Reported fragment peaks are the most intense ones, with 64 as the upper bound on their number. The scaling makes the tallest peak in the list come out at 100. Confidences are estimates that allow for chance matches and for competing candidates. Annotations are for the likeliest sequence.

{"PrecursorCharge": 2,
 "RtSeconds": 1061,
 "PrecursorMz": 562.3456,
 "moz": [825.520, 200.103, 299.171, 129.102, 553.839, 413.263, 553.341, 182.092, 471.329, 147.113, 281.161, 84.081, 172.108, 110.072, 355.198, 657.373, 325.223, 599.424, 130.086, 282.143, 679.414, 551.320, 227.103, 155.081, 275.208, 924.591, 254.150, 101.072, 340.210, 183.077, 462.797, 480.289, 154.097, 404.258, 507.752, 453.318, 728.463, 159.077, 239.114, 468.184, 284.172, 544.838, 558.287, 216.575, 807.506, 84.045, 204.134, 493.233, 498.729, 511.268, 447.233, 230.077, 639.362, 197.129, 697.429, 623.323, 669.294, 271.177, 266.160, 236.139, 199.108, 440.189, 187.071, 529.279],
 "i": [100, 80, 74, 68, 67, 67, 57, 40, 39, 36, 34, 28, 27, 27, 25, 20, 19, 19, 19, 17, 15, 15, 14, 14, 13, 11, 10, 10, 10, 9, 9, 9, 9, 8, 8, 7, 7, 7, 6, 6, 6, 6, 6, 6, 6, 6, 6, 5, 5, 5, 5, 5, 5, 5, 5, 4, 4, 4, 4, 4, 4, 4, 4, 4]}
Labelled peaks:
ion	m/z
imm E-H2O	84.045
imm K-NH3	84.081
a1	101.072
y1-H2O	129.102
y1-NH3	130.086
y1	147.113
a2	172.108
b2-H2O	182.092
b2-NH3	183.077
internal VP	197.129
internal PE-CO	199.108
b2	200.103
internal PE	227.103
a3	271.177
y2	275.208
b3-H2O	281.161
b3-NH3	282.143
b3	299.171
internal KPV	325.223
internal PEK	355.198
y7-H2O^2+	404.258
y7^2+	413.263
y4-H2O	453.318
y8^2+	462.797
y4	471.329
b9-H2O^2+	480.289
internal PEKPV	551.320
p-H2O^2+	553.341
p-H2O^2+ isotope	553.839
y5	599.424
internal PEKPVK	679.414
y6	728.463
y7-H2O	807.506
y7	825.520
y8	924.591
Best match: QAVPEKPVKK
Reliability: 0.99
Modifications: none; Molecular formula: C51H90N14O14; Calculated monoisotopic mass: 1122.6761 Da; Precursor mass error: +0.5 ppm; Explained intensity: 82%; Backbone bonds with an ion: 7 of 9; Precursor neutral mass: 1122.677 Da; Stretches of unproven order: Q1-A2, P7-V8

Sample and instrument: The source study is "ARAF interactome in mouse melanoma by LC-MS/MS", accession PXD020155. Derived from Mus musculus. The sample: strain: NRAS-mutated mouse melanoma cells; material: cultured melanoma cells; medium: HAM F-12 with 10% fetal bovine serum; extract: anti-ARAF immunoprecipitation, on-bead tryptic digest. The proteins were cleaved with trypsin. Peptides were fragmented with HCD and the spectra were recorded on Q Exactive HF-X.